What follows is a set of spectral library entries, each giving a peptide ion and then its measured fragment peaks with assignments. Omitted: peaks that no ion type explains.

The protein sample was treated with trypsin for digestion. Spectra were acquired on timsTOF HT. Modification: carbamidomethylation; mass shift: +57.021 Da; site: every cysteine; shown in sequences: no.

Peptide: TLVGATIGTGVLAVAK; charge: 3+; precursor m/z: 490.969
296.194 / 205 <b3-H2O>
371.229 / 246 <b4>
388.254 / 308 <y4>
424.259 / 137 <b5-H2O>
501.342 / 524 <y5>
506.315 / 158 <y11-H2O 2+>
525.305 / 261 <b6-H2O>
543.314 / 204 <b6>
600.402 / 208 <y6>
657.430 / 913 <y7>
758.477 / 517 <y8>
797.491 / 874 <y9-H2O>
815.504 / 999 <y9>
910.580 / 135 <y10-H2O>
Match confidence: 0.99

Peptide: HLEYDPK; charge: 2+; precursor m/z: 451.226
223.154 / 46 <a2>
244.165 / 155 <y2>
251.153 / 154 <b2>
362.183 / 174 <b3-H2O>
380.191 / 129 <b3>
521.223 / 31 <internal LEYD>
522.262 / 25 <y4>
543.251 / 26 <b4>
640.274 / 34 <b5-H2O>
651.292 / 47 <y5>
658.284 / 999 <b5>
764.385 / 72 <y6>
Match confidence: 0.98

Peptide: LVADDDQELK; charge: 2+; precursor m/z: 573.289
260.197 / 25 <y2>
632.327 / 29 <y5>
747.344 / 73 <y6>
862.380 / 171 <y7>
933.414 / 999 <y8>
1032.481 / 141 <y9>
Match confidence: 0.99